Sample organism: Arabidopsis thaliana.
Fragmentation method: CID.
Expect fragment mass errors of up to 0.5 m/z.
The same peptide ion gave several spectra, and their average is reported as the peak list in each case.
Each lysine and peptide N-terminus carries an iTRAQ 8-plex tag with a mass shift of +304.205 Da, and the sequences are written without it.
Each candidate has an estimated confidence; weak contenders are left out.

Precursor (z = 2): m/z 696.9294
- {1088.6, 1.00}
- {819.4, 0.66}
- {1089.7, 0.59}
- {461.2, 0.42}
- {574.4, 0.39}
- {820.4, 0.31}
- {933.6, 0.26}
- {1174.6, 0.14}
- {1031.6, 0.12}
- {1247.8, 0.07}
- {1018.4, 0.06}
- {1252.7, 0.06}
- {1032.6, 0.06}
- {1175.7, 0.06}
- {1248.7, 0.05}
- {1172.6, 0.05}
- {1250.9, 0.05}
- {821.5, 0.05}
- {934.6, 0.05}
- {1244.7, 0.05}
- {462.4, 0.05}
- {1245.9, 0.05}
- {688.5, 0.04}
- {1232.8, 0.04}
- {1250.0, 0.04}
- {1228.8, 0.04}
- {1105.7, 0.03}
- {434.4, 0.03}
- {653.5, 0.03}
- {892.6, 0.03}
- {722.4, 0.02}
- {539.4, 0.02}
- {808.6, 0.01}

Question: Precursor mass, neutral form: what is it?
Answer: 1391.844 Da. Working: subtract the proton mass 1.00728 from the m/z, then multiply by 2.

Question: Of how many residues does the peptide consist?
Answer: 10 residues long.

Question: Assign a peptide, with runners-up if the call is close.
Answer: GVIPLAYSIR [firm, 99%]

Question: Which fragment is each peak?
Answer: 461.2 (b2) | 462.4 (b2+i) | 574.4 (b3) | 653.5 (b4-18) | 722.4 (y6) | 819.4 (y7) | 820.4 (y7+i) | 1031.6 (y9) | 1032.6 (y9+i) | 1105.7 (b8)

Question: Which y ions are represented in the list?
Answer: y6, y7 and y9.